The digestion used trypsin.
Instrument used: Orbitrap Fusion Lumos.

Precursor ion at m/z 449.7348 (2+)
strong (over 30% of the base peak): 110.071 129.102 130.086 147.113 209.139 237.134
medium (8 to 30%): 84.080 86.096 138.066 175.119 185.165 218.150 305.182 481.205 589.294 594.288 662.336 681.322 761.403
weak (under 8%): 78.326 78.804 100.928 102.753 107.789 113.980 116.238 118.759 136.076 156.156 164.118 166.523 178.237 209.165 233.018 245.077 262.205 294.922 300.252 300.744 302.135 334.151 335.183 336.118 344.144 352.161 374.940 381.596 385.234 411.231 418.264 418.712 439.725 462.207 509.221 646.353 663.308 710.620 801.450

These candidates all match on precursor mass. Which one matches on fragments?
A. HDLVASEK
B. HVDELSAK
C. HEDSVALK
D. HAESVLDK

B, peptide HVDELSAK. How many b and y ions match? 2 for A, 11 for B, 2 for C and 2 for D.

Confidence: near certain, 99%
Explained peaks: y(1) = 147.113, y(2) = 218.150, y(3) = 305.182, y(4) = 418.264, y(6) = 662.336, y(7) = 761.403, b(2) = 237.134, b(3) = 352.161, b(4) = 481.205, b(5) = 594.288, b(6) = 681.322, y(1)-H2O = 129.102, y(1)-NH3 = 130.086, b(3)-H2O = 334.151, b(6)-H2O = 663.308, a(2) = 209.139, DE internal = 245.077, VDE internal = 344.144, Imm-K-NH3 = 84.080, Imm-L/I = 86.096, Imm-H = 110.071